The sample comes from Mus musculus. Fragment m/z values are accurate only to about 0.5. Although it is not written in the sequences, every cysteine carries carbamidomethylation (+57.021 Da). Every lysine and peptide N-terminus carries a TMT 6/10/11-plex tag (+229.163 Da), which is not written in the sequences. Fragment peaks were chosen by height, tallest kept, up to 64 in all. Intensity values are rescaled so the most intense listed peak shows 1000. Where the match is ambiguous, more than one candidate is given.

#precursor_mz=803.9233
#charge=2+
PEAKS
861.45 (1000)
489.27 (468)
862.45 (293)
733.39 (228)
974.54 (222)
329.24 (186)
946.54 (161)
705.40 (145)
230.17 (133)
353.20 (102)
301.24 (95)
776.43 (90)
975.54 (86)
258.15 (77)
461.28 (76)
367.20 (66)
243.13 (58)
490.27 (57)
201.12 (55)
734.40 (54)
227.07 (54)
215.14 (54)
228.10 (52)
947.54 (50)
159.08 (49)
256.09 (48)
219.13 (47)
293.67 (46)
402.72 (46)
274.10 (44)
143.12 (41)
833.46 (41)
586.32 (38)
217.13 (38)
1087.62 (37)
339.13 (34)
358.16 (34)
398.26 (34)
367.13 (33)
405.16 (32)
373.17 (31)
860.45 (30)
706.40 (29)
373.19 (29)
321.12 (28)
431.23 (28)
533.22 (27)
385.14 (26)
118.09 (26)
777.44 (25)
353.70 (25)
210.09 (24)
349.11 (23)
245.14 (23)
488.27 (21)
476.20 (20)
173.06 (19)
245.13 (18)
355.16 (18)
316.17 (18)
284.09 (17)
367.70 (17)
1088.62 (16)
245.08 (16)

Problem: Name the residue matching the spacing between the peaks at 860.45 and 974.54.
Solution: The gap amounts to 114.09; the matching residue is asparagine (N) at residue mass 114.04.

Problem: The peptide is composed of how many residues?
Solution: It has 10 residues.

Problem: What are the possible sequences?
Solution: CVPCGGNTKR, 85%

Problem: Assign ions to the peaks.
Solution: 861.45 [y6]; 489.27 [b2]; 862.45 [y6+i]; 974.54 [b7]; 946.54 [a7]; 975.54 [b7+i]; 461.28 [a2]; 490.27 [b2+i]; 586.32 [b3]; 860.45 [b6]

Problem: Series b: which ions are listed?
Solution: b2, b3, b6 and b7.

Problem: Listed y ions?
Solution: y6.

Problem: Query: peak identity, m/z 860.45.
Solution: The peak at m/z 860.45 is assigned to b6, which represents the first 6 residues (CVPCGG), charge 1+.